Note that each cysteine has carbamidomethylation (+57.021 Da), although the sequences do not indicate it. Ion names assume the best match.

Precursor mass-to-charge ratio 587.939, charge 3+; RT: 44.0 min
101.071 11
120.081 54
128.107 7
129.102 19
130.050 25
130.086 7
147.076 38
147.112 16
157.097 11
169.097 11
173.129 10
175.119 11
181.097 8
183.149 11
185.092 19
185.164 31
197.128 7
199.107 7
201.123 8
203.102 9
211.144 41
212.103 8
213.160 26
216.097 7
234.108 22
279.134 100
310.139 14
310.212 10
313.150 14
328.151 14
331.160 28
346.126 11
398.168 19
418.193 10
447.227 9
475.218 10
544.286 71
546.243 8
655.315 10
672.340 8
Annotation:
y1+ +R: 175.119
y4+ +NTG: 447.227
y5+ +P: 544.286
y6+ +Q: 672.340
b2+ +VT: 201.123
b5+ +TED: 546.243
y6-NH3+: 655.315
a2+: 173.129
int PNT: 313.150
int TED: 346.126
int DPAN: 398.168
immonium Q: 101.071
immonium F: 120.081
Best hit: VTTEDPANDFQPNTGR [fairly confident, 90%]
Modified residues: none; Monoisotopic mass: 1760.7966 Da; Bonds covered: 6 of 15; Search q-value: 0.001; Protein match: Pyruvate carboxylase (Pcb, Q0E9E2); Taxon: Drosophila melanogaster; Neutral mass: 1760.795 Da; Order not shown by the fragments: V1-T2, T3-D5, P6-F10, N13-G15

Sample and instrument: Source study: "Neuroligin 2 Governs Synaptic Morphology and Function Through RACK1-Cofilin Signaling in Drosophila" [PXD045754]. The material is from Drosophila melanogaster. Digestion protease: trypsin. Mass spectrometer: Q Exactive. Fragmentation method: HCD.